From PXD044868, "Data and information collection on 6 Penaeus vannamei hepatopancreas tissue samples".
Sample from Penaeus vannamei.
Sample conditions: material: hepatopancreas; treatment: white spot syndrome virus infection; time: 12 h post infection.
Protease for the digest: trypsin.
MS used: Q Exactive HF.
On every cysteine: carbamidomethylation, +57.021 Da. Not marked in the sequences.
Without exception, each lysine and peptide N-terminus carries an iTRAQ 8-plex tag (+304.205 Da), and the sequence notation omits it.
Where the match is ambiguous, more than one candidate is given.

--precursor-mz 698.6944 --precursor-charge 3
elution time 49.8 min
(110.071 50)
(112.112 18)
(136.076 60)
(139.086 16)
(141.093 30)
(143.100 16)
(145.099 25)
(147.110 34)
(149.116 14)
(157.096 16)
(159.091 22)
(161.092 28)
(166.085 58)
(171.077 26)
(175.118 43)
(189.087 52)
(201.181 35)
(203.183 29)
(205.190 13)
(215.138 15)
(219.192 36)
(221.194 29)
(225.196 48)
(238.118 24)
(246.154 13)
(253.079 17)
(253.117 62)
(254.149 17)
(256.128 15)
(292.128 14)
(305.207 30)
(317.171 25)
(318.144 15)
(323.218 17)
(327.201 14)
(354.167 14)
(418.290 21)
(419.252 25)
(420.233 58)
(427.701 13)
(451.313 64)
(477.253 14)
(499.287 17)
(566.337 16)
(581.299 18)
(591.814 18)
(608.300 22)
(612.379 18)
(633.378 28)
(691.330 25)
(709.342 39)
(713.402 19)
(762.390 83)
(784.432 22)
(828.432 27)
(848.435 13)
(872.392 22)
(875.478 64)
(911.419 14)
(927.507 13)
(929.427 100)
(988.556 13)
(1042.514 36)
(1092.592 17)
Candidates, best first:
#1 NIDDIIEEGDGIM[+15.9949]IAR | 90%
Matched intensity: 17%
Neutral mass: 2093.061 Da
Order not fixed by the main ion series: I2-D4, E7-I14
Peaks accounted for:
  175.118 y1+
  246.154 y2+
  419.252 b1+
  612.379 y6-CH4SO+
  762.390 b4+
  784.432 y8-CH4SO+
  875.478 b5+
  988.556 b6+
  1042.514 y10-CH4SO+